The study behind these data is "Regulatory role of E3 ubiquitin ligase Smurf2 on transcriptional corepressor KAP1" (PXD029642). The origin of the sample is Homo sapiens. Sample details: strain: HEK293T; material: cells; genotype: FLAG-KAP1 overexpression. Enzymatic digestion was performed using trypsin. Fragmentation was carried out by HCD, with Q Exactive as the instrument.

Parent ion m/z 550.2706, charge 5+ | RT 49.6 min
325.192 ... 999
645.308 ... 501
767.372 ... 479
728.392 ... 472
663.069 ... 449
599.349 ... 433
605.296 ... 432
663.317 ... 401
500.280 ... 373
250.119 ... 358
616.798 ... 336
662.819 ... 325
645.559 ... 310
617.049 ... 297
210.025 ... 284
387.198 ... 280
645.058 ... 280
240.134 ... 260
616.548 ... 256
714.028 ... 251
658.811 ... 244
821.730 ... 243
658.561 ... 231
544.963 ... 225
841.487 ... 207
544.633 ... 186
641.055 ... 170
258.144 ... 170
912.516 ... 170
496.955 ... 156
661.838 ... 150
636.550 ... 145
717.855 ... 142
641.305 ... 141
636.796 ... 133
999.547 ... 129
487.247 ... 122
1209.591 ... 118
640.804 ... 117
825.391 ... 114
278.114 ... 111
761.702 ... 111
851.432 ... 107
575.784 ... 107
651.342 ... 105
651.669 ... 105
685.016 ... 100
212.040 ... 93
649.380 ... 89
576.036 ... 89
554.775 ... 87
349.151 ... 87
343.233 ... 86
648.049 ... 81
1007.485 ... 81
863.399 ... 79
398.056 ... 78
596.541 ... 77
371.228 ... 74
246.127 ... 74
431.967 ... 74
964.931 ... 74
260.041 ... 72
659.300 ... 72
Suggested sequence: VANYC[+57.0215]STHLLEHITTNEDFRAAGK, probability 99%
Modified residues: carbamidomethylation on C5; Calculated mass: 2746.3133 Da; Error: +1.2 ppm; Bonds covered: 12 of 23; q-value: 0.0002; Protein: Protein phosphatase 1B (PPM1B, O75688); Residues the ladder does not order: V1-N3, H8-L9, L10-E11, N16-D18, F19-K24
Identified fragments:
ion	m/z
y6	649.380
y6++	325.192
y9	1007.485
y10++	554.775
y11	1209.591
y11++	605.296
y12++	661.838
y13+++	487.247
y15++	851.432
y17+++	651.342
y18+++	685.016
y19+++	714.028
y20+++	767.372
y21+++	821.730
y3-NH3	258.144
internal-ANY	349.151
Likely co-fragmented peptide: VSALEVLPDR (2+), giving b4 371.228, y3 387.198, y4 500.280, y5 599.349, y6 728.392, y8 912.516, y9 999.547